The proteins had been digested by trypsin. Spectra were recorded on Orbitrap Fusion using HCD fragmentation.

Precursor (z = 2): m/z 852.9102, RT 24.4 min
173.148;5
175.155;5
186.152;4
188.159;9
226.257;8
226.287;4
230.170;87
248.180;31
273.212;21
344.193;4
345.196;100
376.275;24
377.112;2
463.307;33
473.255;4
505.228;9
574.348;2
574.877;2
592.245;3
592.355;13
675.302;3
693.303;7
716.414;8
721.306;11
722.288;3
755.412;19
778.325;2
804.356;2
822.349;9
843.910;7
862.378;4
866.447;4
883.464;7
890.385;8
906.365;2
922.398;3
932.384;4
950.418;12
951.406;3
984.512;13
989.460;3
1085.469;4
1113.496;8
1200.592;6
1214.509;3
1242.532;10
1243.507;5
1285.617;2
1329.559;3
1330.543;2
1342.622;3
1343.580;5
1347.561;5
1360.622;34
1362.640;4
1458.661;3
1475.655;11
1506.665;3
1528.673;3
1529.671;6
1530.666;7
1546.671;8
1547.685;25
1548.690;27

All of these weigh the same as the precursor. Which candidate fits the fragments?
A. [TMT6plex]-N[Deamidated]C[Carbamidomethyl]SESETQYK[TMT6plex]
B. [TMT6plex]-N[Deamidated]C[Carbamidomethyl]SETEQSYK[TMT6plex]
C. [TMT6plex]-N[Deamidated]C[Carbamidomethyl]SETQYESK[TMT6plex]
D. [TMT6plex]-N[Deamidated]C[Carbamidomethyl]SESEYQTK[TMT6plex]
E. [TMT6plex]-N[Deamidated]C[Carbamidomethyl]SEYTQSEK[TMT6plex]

Best fit: C

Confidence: near certain, 99%
Annotation: 376.275 [y1] | 463.307 [y2] | 592.355 [y3] | 755.412 [y4] | 883.464 [y5] | 984.512 [y6] | 1200.592 [y8] | 1360.622 [y9] | 345.196 [b1] | 505.228 [b2] | 721.306 [b4] | 822.349 [b5] | 950.418 [b6] | 1242.532 [b8] | 1329.559 [b9] | 574.348 [y3-18] | 866.447 [y5-17] | 1342.622 [y9-18] | 1343.580 [y9-17] | 932.384 [b6-18] | 693.303 [a4] | 1214.509 [a8] | 843.910 [precursor-18^2] | 377.112 [internal C[Carbamidomethyl]SE] | 230.170 [cleaved tag]